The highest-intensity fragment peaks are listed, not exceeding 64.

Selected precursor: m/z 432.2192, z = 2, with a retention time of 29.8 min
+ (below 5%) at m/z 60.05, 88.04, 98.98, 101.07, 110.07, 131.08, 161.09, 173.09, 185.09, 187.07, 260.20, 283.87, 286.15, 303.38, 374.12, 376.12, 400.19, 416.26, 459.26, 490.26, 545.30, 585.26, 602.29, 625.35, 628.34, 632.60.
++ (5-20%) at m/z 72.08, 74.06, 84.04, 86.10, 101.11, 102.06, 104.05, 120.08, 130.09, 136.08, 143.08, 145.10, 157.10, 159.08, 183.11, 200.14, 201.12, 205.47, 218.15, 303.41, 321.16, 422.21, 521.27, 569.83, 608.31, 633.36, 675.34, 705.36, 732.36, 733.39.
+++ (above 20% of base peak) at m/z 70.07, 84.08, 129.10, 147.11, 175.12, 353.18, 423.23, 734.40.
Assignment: ASPSVTC(+71.04)K
P(correct): 0.75
Lower-ranked matches: none in contention
Measured neutral mass: 862.424 Da
Interpreted peaks:
| m/z | ion |
|---|---|
| 60.05 | imm S |
| 70.07 | imm P |
| 72.08 | imm V |
| 74.06 | imm T |
| 84.08 | imm K-NH3 |
| 101.11 | imm K |
| 129.10 | y1-H2O |
| 130.09 | y1-NH3 |
| 131.08 | a2 |
| 147.11 | y1 |
| 159.08 | b2 |
| 321.16 | y2 |
| 353.18 | y6^2 |
| 422.21 | y3 |
| 521.27 | y4 |
| 608.31 | y5 |
| 705.36 | y6 |

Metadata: Origin (species): Homo sapiens. Protein digestion was performed with trypsin. Setup: Q Exactive HF, HCD.